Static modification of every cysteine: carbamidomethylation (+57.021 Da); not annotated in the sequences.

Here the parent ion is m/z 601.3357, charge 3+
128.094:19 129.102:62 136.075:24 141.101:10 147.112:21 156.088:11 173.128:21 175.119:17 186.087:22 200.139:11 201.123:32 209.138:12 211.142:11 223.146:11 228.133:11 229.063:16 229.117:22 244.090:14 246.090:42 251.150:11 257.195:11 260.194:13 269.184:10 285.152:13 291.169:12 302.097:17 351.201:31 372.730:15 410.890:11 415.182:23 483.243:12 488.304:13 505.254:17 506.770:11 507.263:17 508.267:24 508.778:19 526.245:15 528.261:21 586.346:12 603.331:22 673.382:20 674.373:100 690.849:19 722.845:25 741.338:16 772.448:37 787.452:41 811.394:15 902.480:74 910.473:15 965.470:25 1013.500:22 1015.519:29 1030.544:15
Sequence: KKVETSVQDIADDLIK
Probability: 0.99
Precursor error: +1.1 ppm; Explained intensity: 56%; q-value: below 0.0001; Species: Bacillus atrophaeus
Ions assigned: b2(2+) at 129.102 | y1 at 147.112 | int(VQ-28) at 200.139 | int(VE-28) at 201.123 | int(VQ) at 228.133 | int(VE) at 229.117 | int(QD) at 244.090 | b2 at 257.195 | y2 at 260.194 | int(ADD) at 302.097 | int(DIAD) at 415.182 | y4 at 488.304 | y9-18(2+) at 506.770 | y9-17(2+) at 507.263 | b9(2+) at 508.267 | b5 at 586.346 | y5 at 603.331 | b6 at 673.382 | y6 at 674.373 | b7 at 772.448 | y7 at 787.452 | y8 at 902.480 | y9-17 at 1013.500 | b9 at 1015.519 | y9 at 1030.544

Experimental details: Species sampled: Bacillus atrophaeus ATCC 9372. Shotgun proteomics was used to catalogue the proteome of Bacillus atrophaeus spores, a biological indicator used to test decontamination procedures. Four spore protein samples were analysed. Conditions of this sample: strain: ATCC 9372; material: spores; extract: SDS-PAGE single band, trypsin digest. Proteolytic enzyme: trypsin. The mass spectrometer was Q Exactive HF.